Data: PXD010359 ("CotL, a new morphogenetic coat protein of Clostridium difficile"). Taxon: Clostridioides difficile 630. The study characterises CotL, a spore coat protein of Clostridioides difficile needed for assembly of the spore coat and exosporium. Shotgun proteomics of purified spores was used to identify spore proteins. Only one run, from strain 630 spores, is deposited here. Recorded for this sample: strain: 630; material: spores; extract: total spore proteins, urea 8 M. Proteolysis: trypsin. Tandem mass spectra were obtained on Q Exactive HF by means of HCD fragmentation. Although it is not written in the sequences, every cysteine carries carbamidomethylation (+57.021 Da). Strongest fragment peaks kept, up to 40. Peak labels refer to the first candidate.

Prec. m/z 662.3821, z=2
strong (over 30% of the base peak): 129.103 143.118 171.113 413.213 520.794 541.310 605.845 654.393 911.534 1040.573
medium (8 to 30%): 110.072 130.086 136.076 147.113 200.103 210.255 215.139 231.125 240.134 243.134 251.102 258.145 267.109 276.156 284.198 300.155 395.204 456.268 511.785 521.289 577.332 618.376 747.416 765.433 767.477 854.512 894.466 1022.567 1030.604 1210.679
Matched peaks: 147.11 y(1), 276.16 y(2), 413.21 y(3), 541.31 y(4), 654.39 y(5), 767.48 y(6), 854.51 y(7), 911.53 y(8), 456.27 y(8)++, 1040.57 y(9), 520.79 y(9)++, 577.33 y(10)++, 1210.68 y(11), 605.85 y(11)++, 171.11 b(2), 284.20 b(3), 129.10 y(1)-H2O, 130.09 y(1)-NH3, 258.15 y(2)-H2O, 395.20 y(3)-H2O, 1022.57 y(9)-H2O, 511.79 y(9)-H2O++, 1030.60 b(10)-H2O, 143.12 a(2), 215.14 int(IE-CO), 243.13 int(IE), 267.11 int(HE), 300.16 int(GIE), 110.07 imm(H)
Leading candidate: IGIEGSILKHEK 99%
Formula: C59H102N16O18
Monoisotopic mass: 1322.7558 Da
Share of listed intensity explained: 85%
Cleavages seen: 11 of 11
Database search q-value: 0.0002
Organism: Clostridioides difficile